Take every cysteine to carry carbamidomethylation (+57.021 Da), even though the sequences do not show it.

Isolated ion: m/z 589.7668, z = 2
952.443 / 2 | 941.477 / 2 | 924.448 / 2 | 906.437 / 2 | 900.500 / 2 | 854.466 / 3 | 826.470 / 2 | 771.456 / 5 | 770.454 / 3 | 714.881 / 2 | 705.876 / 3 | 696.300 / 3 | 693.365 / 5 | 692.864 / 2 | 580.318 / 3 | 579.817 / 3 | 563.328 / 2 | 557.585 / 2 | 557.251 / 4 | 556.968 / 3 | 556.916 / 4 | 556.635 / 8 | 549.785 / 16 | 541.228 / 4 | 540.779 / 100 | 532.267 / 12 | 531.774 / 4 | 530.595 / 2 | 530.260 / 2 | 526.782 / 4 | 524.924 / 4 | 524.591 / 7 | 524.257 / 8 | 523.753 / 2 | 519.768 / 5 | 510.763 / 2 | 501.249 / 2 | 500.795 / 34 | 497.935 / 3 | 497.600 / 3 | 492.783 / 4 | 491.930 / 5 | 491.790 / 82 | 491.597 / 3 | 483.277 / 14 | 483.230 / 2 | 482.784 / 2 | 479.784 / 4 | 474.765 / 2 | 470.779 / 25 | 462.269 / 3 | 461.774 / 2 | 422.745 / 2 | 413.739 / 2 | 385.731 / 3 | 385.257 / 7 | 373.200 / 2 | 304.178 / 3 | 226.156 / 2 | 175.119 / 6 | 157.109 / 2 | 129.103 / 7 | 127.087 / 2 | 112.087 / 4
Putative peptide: unassigned

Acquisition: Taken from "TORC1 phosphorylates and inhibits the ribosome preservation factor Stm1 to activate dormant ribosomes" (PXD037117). The study's record names Saccharomyces cerevisiae and Homo sapiens. Conditions of this sample: extract: phosphopeptides (Fe(III)-IMAC enrichment). For these measurements the instrument was Orbitrap Fusion Lumos.